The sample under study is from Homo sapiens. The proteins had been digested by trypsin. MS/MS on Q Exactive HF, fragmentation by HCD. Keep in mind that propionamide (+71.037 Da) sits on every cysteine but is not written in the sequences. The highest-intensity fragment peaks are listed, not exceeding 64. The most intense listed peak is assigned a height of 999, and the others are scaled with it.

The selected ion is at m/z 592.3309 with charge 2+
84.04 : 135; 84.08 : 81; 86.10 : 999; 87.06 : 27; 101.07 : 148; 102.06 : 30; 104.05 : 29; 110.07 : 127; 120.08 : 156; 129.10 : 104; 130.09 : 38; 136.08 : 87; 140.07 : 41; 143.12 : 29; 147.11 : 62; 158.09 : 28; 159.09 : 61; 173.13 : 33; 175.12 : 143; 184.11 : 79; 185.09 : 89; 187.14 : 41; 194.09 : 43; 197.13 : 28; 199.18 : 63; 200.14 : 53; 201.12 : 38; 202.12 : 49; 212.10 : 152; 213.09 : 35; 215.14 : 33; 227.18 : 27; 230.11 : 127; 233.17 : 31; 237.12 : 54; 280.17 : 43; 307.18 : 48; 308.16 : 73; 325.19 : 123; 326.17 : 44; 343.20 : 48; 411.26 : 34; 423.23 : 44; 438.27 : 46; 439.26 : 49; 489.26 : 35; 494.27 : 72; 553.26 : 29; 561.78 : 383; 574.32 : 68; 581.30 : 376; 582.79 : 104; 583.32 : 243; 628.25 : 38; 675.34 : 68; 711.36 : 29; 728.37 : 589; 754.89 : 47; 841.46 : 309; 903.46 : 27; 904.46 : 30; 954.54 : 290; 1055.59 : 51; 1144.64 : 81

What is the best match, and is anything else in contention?
QTLLFSATFR [0.99]

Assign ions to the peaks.
mz,ion
84.04,imm(Q-NH3)
86.10,imm(L/I)
101.07,a_1
120.08,imm(F)
158.09,y_1-NH3
175.12,y_1
187.14,int(TL-CO)
197.13,int(TL-H2O)
199.18,int(LL-CO)
202.12,a_2
212.10,b_2-H2O
213.09,b_2-NH3
215.14,int(TL)
227.18,int(LL)
230.11,b_2
325.19,b_3-H2O
326.17,b_3-NH3
343.20,b_3
423.23,y_3
438.27,b_4-H2O
439.26,b_4-NH3
494.27,y_4
581.30,y_5
583.32,prec-H2O^2+
728.37,y_6
841.46,y_7
954.54,y_8
1055.59,y_9

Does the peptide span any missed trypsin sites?
No missed sites.